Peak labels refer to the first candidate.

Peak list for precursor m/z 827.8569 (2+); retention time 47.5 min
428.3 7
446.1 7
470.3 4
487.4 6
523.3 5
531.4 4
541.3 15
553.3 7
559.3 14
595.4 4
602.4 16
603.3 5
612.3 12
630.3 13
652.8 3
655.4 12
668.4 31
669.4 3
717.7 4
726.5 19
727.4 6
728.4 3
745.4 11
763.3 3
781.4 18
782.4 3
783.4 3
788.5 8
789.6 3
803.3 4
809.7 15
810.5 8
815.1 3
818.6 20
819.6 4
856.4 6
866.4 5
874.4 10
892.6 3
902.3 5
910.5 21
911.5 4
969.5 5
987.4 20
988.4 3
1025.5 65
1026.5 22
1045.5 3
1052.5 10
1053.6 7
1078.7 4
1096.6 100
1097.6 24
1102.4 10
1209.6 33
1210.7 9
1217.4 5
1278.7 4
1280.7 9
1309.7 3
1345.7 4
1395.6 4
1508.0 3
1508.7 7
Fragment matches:
* 553.3 = y4
* 668.4 = y5 +D
* 781.4 = y6 +I
* 910.5 = y7 +E
* 1025.5 = y8 +D
* 1096.6 = y9 +A
* 1209.6 = y10 +L
* 1280.7 = y11 +A
* 446.1 = b5
* 559.3 = b6 +L
* 630.3 = b7 +A
* 745.4 = b8 +D
* 874.4 = b9 +E
* 987.4 = b10 +I
* 1102.4 = b11 +D
* 1217.4 = b12 +D
* 1345.7 = b13 +Q
* 1508.7 = b14 +Y
* 892.6 = y7-18
* 1078.7 = y9-18
* 428.3 = b5-18
* 541.3 = b6-18
* 612.3 = b7-18
* 856.4 = b9-18
* 969.5 = b10-18
* 531.4 = a6
* 602.4 = a7
* 669.4 = y5 iso1
* 782.4 = y6 iso1
* 911.5 = y7 iso1
* 988.4 = b10 iso1
* 1026.5 = y8 iso1
* 1097.6 = y9 iso1
* 1210.7 = y10 iso1
Putative peptide: SGDDALADEIDDQYK - 0.99
Modifications: none; Elemental formula: C68H103N17O31; Calculated mass: 1653.7006 Da; Explained intensity: 74%; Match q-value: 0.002; Measured neutral mass: 1653.699 Da; Stretches of unproven order: S1-D4

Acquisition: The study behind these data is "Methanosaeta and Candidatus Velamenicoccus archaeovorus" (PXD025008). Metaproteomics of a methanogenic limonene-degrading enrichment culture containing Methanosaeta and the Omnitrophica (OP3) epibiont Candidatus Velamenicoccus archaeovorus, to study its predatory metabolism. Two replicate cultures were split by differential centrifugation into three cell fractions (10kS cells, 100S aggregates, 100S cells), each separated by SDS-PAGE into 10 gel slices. Recorded for this sample: run type: fraction series; organism: Methanosaeta and Candidatus Velamenicoccus archaeovorus (enrichment culture); material: cells; medium: methanogenic medium with limonene as carbon source; fraction: gel slice 10. Proteolytic enzyme: trypsin. Acquisition: CID on LTQ Orbitrap Velos. Low-resolution MS/MS; allow 0.5 m/z on fragment masses.